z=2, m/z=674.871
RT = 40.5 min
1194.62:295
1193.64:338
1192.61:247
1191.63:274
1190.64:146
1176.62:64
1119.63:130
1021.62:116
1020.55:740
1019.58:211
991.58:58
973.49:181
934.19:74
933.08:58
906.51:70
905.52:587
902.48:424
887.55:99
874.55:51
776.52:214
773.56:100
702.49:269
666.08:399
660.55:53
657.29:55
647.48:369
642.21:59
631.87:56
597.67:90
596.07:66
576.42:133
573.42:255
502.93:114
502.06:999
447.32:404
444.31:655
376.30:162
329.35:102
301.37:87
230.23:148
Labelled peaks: 376.30 is y1 | 447.32 is y2 | 576.42 is y3 | 647.48 is y4 | 776.52 is y5 | 905.52 is y6 | 1020.55 is y7 | 329.35 is b1 | 444.31 is b2 | 573.42 is b3 | 702.49 is b4 | 773.56 is b5 | 902.48 is b6 | 973.49 is b7 | 887.55 is y6-H2O | 301.37 is a1 | 874.55 is a6 | 666.08 is p-H2O++ | 906.51 is y6 isotope | 1021.62 is y7 isotope
Rank 1: [+229.1629]-VDEEAEAK[+229.1629] [very high]
Monoisotopic mass: 1347.7288 Da; Protein match: Pre-rRNA-processing protein TSR1 homolog (TSR1, Q2NL82); Location: 463-470; Measured neutral mass: 1347.727 Da; Stretches of unproven order: none

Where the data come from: Sample origin: Homo sapiens. The digest was prepared with trypsin. Instrument = Orbitrap Fusion Lumos; fragmentation = CID. Fragment masses are of low resolution, good to about 0.5 m/z.